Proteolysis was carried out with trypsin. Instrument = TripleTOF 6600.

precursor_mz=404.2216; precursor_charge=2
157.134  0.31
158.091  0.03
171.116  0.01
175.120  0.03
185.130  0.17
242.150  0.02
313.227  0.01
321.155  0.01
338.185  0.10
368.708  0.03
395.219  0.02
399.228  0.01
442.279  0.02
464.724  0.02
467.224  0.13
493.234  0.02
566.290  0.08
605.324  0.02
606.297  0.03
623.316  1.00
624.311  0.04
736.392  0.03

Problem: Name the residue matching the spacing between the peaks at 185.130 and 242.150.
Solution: Spacing 57.020 -> glycine (G), residue mass 57.021.

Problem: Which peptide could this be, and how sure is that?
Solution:
1. ALGVEYR (secure, 99%)

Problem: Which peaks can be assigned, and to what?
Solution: 175.120 y1; 338.185 y2; 467.224 y3; 566.290 y4; 623.316 y5; 736.392 y6; 368.708 y6++; 185.130 b2; 242.150 b3; 158.091 y1-NH3; 321.155 y2-NH3; 606.297 y5-NH3; 157.134 a2; 395.219 precursor-H2O++

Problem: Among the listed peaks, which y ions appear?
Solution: y1, y2, y3, y4, y5 and y6.